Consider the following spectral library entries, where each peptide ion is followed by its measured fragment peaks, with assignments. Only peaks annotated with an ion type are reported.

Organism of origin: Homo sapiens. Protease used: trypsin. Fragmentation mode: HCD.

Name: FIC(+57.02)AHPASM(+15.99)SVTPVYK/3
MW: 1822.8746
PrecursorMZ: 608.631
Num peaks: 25
110.072 322 immonium H
120.081 999 immonium F
129.102 397 y1-H2O
130.086 90 y1-NH3
133.043 48 immonium C(cam)
136.076 160 immonium Y
147.113 160 y1
169.133 46 int. PV-CO
173.128 98 int. VT-CO
197.127 48 int. PV
201.123 58 int. VT
209.103 37 int. AH
233.164 671 a2
261.160 101 b2
292.165 46 y2-H2O
310.176 209 y2
369.133 235 int. C(+57.02)AH
506.297 182 y4
598.305 63 y11^2
666.829 47 y12^2
750.368 113 y14-CH4SO^2
782.367 191 y14^2
793.448 55 y7
1131.605 109 y11-CH4SO
1195.604 130 y11
Est. probability: 0.99

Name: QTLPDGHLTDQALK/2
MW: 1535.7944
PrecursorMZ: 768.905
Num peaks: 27
101.071 341 a1
110.071 490 immonium H
129.102 999 y1-H2O
130.086 362 y1-NH3
147.113 569 y1
187.144 329 int. TL-CO
202.118 78 a2
212.102 392 b2-H2O
213.086 145 b2-NH3
215.139 190 int. TL
230.113 585 b2
244.092 73 int. DQ
260.196 197 y2
325.186 443 b3-H2O
343.198 155 b3
459.291 202 y4
491.769 90 y9^2
537.265 64 b5-H2O
594.782 139 b11-H2O^2
597.810 668 y11^2
630.296 149 b12-H2O^2
675.365 198 y6
759.902 277 precursor-H2O^2
760.392 721 precursor-NH3^2
788.446 149 y7
982.529 256 y9
1194.609 974 y11
Est. probability: 0.99

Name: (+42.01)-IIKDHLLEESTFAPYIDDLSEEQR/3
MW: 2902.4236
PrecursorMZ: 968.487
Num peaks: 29
120.080 71 immonium F
128.107 99 a1
136.075 49 immonium Y
175.118 75 y1
233.128 127 int. PY-CO
261.123 138 int. PY
303.177 68 y2
432.219 46 y3
489.233 63 int. PYID
601.825 64 b10-H2O^2
604.260 59 int. PYIDD
648.288 143 y5
682.819 372 y11^2
718.339 78 y12^2
734.896 172 b12^2
761.381 217 y6
761.902 54 b13-NH3^2
876.407 161 y7
900.473 81 b15^2
991.429 347 y8
1104.520 220 y9
1267.583 114 y10
1347.604 43 y11-NH3
1364.633 999 y11
1418.630 46 y12-NH3
1435.668 213 y12
1521.792 87 b13-H2O
1582.738 65 y13
1583.744 76 y13 isotope
Est. probability: 0.90

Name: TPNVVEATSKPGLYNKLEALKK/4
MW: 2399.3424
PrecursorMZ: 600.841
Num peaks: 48
102.055 43 immonium E
129.102 999 y1-H2O
130.086 141 y1-NH3
136.075 214 immonium Y
147.112 218 y1
155.081 67 int. PG
171.112 211 a2
186.123 220 int. NV-CO
198.123 46 int. SK-H2O
199.107 179 b2
201.123 76 int. VE-CO
212.102 161 int. PN
214.118 128 int. NV
216.134 134 int. SK
229.117 79 int. VE
268.163 43 int. PGL
275.207 66 y2
311.171 123 int. PNV
313.149 65 b3
384.223 73 a4
410.237 52 int. PNVV
412.217 133 b4
458.608 45 y12^3
458.943 48 y12^3 isotope
459.330 69 y4
511.289 60 b5
575.580 189 y21^4
575.830 240 y21^4 isotope
587.677 46 y16^3
588.370 117 y5
596.337 43 precursor-H2O^4
596.587 81 precursor-NH3^4
596.839 47 precursor-NH3^4 isotope
640.326 55 b6
663.715 105 y18^3
678.407 44 y12-H2O^2
687.409 397 y12^2
696.738 49 y19^3
701.456 153 y6
711.366 58 b7
845.505 56 y15^2
881.018 86 y16^2
881.519 110 y16^2 isotope
945.539 86 y17^2
946.035 111 y17^2 isotope
995.074 109 y18^2
1373.799 53 y12
1374.812 58 y12 isotope
Est. probability: 0.99